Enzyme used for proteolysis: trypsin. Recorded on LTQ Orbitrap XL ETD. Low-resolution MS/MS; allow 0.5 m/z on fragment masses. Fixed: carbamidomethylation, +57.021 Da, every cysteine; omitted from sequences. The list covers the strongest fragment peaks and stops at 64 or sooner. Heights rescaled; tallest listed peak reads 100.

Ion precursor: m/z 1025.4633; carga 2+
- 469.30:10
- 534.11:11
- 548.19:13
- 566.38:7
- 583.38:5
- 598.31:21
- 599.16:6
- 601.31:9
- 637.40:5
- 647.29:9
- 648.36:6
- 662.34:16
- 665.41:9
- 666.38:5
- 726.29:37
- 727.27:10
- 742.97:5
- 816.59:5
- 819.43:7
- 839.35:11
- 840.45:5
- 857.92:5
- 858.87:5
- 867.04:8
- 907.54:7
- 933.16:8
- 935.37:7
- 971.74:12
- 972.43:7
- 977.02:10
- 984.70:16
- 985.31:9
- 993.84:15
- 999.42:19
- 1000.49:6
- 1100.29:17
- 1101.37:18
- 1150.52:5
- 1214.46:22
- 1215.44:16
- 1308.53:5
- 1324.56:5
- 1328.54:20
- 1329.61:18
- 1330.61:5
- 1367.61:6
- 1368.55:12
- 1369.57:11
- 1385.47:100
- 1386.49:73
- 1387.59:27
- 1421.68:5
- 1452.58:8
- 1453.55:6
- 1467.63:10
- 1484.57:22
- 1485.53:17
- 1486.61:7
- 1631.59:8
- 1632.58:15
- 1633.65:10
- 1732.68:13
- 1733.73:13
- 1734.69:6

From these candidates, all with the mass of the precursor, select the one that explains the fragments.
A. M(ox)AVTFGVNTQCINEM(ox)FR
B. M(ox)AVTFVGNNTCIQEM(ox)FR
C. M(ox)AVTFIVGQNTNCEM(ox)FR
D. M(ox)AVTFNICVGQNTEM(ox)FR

B; M(ox)AVTFVGNNTCIQEM(ox)FR. Matching the b and y ions to the spectrum gives 13 for A, 19 for B, 11 for C and 10 for D.

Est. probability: 0.99
Fragment assignments: 469.30 y3, 548.19 b5-H2O, 566.38 b5, 598.31 y4, 599.16 y4 13C, 637.40 a6, 647.29 b6-H2O, 665.41 b6, 666.38 b6 13C, 726.29 y5, 727.27 y5 13C, 742.97 y12++, 816.59 y13++, 819.43 b8-NH3, 839.35 y6, 840.45 y6 13C, 857.92 y14-H2O++, 867.04 y14++, 907.54 y15-H2O++, 999.42 y7, 1000.49 y7 13C, 1100.29 y8, 1214.46 y9, 1215.44 y9 13C, 1324.56 b12, 1328.54 y10, 1329.61 y10 13C, 1367.61 y11-H2O, 1368.55 y11-NH3, 1369.57 y11-NH3 13C, 1385.47 y11, 1386.49 y11 13C, 1452.58 b13, 1453.55 b13 13C, 1467.63 y12-NH3, 1484.57 y12, 1485.53 y12 13C, 1631.59 y13, 1732.68 y14, 1733.73 y14 13C